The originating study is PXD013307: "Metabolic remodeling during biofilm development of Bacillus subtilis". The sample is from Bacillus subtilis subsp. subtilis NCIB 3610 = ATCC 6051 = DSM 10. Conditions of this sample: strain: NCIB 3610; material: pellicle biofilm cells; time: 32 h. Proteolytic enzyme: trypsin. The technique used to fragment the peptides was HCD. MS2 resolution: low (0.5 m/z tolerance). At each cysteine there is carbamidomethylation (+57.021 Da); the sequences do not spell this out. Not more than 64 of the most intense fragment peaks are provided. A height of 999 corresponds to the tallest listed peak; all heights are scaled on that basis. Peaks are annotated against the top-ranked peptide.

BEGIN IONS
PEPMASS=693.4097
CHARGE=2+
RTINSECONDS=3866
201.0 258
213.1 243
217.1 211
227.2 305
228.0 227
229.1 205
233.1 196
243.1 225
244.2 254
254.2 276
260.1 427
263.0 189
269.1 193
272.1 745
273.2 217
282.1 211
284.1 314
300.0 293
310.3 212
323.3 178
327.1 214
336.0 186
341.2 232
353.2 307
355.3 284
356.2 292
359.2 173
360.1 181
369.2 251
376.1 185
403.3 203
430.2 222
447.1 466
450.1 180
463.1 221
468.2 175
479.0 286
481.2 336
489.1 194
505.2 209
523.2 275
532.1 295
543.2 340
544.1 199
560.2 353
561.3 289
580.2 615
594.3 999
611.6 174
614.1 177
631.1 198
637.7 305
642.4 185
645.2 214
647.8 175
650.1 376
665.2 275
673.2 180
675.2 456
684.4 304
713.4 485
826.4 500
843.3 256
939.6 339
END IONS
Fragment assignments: y(2) = 260.1; y(3) = 359.2; y(4) = 430.2; y(5) = 543.2; y(6) = 642.4; y(7) = 713.4; y(8) = 826.4; y(9) = 939.6; y(12)^2+ = 650.1; b(3) = 300.0; b(4) = 447.1; b(5) = 560.2; b(6) = 673.2; b(8) = 843.3; y(2)-NH3 = 243.1; y(3)-H2O = 341.2; b(3)-H2O = 282.1; a(3) = 272.1; a(5) = 532.1; p-H2O^2+ = 684.4
Sequence: SPDM[Oxidation]LIAVLAVLK
Estimated confidence: 0.99
Chemical formula: C63H112N14O18S | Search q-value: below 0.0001 | Precursor neutral mass: 1384.805 Da | Stretches of unproven order: P2-D3, L12-K13